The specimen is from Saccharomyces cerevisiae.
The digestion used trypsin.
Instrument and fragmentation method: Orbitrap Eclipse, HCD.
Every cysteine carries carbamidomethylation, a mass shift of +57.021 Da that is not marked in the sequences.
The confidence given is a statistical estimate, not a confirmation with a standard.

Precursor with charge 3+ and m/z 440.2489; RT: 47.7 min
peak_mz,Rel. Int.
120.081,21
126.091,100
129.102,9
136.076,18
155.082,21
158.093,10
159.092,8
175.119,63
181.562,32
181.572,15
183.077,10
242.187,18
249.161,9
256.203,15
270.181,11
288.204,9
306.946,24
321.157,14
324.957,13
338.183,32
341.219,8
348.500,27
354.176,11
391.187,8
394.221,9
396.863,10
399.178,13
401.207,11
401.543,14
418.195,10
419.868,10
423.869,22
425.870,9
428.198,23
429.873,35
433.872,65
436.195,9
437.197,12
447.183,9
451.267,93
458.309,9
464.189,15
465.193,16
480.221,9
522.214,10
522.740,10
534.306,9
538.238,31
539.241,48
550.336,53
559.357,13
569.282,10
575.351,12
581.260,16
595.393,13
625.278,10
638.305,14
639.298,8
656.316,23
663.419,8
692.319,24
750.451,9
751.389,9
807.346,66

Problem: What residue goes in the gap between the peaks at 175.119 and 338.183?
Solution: The step is 163.064; tyrosine (Y) has residue mass 163.063 and matches it.

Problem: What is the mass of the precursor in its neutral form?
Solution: Neutral mass = 3 × (m/z − 1.00728) = 1317.725 Da.

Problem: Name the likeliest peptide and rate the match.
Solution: NFHK[+42.0106]SLVLYR - high

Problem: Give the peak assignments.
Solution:
* 120.081 = imm F
* 126.091 = imm K(ac)-NH3
* 136.076 = imm Y
* 158.093 = y1-NH3
* 175.119 = y1
* 321.157 = y2-NH3
* 338.183 = y2
* 399.178 = b3
* 451.267 = y3
* 550.336 = y4
* 569.282 = b4
* 638.305 = b5-H2O
* 656.316 = b5
* 663.419 = y5
* 750.451 = y6
* 751.389 = b6-H2O

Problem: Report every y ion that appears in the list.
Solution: y1, y2, y3, y4, y5 and y6.

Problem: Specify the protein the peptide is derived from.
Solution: ERAD-associated E3 ubiquitin-protein ligase component HRD3 (HRD3, Q05787), residues 206 to 215.

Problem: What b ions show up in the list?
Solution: b3, b4 and b5.